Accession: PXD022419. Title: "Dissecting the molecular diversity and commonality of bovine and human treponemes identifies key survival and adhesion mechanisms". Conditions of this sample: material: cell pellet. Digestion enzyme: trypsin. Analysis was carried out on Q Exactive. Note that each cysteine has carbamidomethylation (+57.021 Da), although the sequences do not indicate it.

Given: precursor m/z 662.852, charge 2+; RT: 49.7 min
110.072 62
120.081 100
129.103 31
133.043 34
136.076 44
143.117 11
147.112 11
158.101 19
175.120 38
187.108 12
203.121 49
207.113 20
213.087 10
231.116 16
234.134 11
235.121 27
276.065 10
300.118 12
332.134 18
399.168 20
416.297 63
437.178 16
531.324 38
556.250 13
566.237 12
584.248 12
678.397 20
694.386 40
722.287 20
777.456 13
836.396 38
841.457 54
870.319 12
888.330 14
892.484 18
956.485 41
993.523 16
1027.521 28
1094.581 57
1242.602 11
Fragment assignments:
175.120,y1 +R
416.297,y3 +KL
531.324,y4 +D
678.397,y5 +F
777.456,y6 +V
892.484,y7 +D
993.523,y8 +T
1094.581,y9 +T
231.116,b2 +MV
203.121,a2
120.081,immonium F
Proposed sequence: MVTTDVFDKLR, 99%
Formula: C58H97N15O18S; Monoisotopic mass: 1323.6857 Da; Protein match: Nucleic acid-binding protein (FUT82_13300, A0A0B7GRU6); Neutral mass: 1323.689 Da; Order not fixed by the main ion series: M1-V2, K9-L10